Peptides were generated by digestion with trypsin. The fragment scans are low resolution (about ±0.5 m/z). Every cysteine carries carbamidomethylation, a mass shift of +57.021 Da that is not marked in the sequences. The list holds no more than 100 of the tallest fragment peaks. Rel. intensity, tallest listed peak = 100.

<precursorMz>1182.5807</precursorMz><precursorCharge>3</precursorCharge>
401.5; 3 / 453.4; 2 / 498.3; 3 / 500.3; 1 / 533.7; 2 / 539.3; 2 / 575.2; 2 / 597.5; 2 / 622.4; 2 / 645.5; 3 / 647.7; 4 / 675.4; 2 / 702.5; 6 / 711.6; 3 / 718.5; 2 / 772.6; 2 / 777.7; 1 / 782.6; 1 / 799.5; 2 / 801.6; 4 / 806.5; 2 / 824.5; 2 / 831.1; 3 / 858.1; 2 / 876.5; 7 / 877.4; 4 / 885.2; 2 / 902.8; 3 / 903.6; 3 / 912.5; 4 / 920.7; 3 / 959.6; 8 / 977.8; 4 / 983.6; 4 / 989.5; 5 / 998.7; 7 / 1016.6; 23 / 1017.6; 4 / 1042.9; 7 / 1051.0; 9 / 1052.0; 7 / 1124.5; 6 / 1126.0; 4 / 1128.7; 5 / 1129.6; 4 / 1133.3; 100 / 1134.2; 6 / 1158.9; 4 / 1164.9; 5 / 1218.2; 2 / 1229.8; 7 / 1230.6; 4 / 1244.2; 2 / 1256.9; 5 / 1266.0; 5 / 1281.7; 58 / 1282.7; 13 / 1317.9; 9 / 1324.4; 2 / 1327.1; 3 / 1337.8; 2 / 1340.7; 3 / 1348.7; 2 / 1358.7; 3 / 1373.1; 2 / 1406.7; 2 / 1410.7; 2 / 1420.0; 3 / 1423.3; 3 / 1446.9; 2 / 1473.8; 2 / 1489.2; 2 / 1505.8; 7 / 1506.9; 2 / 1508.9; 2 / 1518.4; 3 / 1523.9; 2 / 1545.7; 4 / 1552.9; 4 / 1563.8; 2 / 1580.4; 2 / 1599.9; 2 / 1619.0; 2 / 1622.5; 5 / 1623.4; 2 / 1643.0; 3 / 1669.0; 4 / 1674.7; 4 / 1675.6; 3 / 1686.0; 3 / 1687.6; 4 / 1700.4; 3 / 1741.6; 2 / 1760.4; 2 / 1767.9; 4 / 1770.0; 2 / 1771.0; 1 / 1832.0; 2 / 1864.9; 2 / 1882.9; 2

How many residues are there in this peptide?
33 residues in total.

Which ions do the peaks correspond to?
mz,ion
1133.3,y21(2+)
1281.7,b12
1016.6,y10
1282.7,b12 M+1
1317.9,y25(2+)
959.6,y9
1505.8,y14
1229.8,y12
702.5,y6
912.5,b8
1230.6,y12 M+1
1017.6,y10 M+1
1669.0,y15
983.6,b9
1767.9,y16
801.6,y7
1358.7,y13
1340.7,y13-H2O
645.5,y5
1218.2,y23(2+)
1506.9,y14 M+1
1882.9,y17

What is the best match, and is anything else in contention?
K(+8)EDFAEALAQAVPDGIDVYFENVGGTVGDEVFK(+8), probability 0.99